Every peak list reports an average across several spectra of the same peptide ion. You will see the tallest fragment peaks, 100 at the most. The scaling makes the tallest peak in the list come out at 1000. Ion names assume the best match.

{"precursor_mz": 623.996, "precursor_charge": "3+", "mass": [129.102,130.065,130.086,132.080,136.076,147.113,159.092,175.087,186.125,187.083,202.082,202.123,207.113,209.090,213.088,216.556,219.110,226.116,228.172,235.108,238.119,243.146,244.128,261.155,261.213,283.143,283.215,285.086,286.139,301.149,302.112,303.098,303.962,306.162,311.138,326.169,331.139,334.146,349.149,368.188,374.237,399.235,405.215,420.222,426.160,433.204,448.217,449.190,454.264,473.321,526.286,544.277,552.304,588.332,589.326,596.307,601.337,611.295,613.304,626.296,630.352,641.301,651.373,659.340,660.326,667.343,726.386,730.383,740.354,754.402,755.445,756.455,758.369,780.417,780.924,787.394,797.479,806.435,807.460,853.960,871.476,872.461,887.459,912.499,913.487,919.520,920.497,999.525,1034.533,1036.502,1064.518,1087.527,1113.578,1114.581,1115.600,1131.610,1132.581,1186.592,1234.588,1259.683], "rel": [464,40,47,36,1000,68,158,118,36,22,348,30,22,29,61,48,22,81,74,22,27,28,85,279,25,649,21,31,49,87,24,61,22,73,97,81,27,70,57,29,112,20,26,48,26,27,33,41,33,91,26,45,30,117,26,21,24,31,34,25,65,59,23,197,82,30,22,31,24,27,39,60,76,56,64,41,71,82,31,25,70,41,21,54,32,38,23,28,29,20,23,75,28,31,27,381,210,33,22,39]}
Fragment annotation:
* 147.113 = y_1+
* 261.155 = y_2+
* 374.237 = y_3+
* 473.321 = y_4+
* 588.332 = y_5+
* 806.435 = y_7+
* 919.520 = y_8+
* 1034.533 = y_9+
* 1131.610 = y_10+
* 1259.683 = y_11+
* 630.352 = y_11++
* 780.417 = y_14++
* 853.960 = y_15++
* 311.138 = b_2+
* 611.295 = b_5+
* 1064.518 = b_9+
* 129.102 = y_1-H2O+
* 130.086 = y_1-NH3+
* 243.146 = y_2-H2O+
* 244.128 = y_2-NH3+
* 1113.578 = y_10-H2O+
* 1114.581 = y_10-NH3+
* 740.354 = b_13-NH3++
* 283.143 = a_2+
* 202.082 = internal SN
* 207.113 = internal FS-CO
* 213.088 = internal PD
* 219.110 = internal FA
* 228.172 = internal VK
* 235.108 = internal FS
* 286.139 = internal ADV
* 301.149 = internal SNV
* 326.169 = internal PDL
* 331.139 = internal FSN-H2O
* 349.149 = internal FSN
* 433.204 = internal FADV
* 448.217 = internal FSNV
* 454.264 = internal KPDL
* 544.277 = internal PDLFA
* 136.076 = imm Y
* 589.326 = y_5+ isotope
* 780.924 = y_14++ isotope
* 1115.600 = y_10-NH3+ isotope
Proposed peptides:
  YFSNVKPDLFADVINK, probability 99%
Elemental formula: C88H132N20O25
Monoisotopic mass: 1868.9672 Da
Matched intensity: 65%
Bond coverage: 12 of 15
Taxon: Escherichia coli
Stretches of unproven order: S3-V5, F10-A11

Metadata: Sample organism: Escherichia coli. Spectra were acquired by HCD fragmentation.